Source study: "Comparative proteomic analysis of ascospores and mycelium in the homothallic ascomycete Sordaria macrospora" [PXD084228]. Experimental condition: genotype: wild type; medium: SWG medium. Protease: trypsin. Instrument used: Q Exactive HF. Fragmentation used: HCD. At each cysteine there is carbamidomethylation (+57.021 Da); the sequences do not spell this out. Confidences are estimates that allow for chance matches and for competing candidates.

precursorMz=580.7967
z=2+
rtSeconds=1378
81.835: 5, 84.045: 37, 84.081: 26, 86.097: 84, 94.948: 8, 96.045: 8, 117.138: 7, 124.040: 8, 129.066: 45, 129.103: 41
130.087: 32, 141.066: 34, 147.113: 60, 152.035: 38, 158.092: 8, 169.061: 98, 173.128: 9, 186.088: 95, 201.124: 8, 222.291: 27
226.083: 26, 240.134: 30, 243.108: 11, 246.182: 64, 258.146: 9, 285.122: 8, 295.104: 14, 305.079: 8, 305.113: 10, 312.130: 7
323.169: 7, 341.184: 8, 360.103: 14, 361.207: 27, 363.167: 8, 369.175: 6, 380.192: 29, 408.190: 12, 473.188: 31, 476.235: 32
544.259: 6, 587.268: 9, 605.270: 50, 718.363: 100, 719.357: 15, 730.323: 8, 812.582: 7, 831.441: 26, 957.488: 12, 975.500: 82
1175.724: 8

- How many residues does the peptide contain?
  11 residues.

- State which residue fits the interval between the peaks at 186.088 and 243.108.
  It works out to 57.020, which fits glycine (G) (residue mass 57.021).

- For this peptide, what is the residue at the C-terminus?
  Residue: lysine (K).

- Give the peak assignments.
  Imm-E-H2O 84.05 | Imm-K-NH3 84.08 | Imm-L/I 86.10 | y1-H2O 129.10 | y1-NH3 130.09 | y1 147.11 | a2 158.09 | b2-NH3 169.06 | int SI-CO 173.13 | b2 186.09 | int SI 201.12 | b3-NH3 226.08 | int GSI-H2O 240.13 | b3 243.11 | y2 246.18 | int GSI 258.15 | b4-H2O 312.13 | int EDD 360.10 | y3 361.21 | int LEDD 473.19 | y4 476.24 | y5-H2O 587.27 | y5 605.27 | y6 718.36 | y7 831.44 | y9-H2O 957.49 | y9 975.50

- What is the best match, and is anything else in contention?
  GQGSILEDDVK [99%]

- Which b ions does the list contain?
  b2 and b3.

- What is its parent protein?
  Ribosome recycling factor domain-containing protein (SMACR_08063, A0A8S8ZTE8), residues 271 to 281.

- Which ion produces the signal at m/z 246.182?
  mz=246.182; ion=y2; description=the last 2 residues (VK), charge 1+

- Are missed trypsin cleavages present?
  The peptide contains none.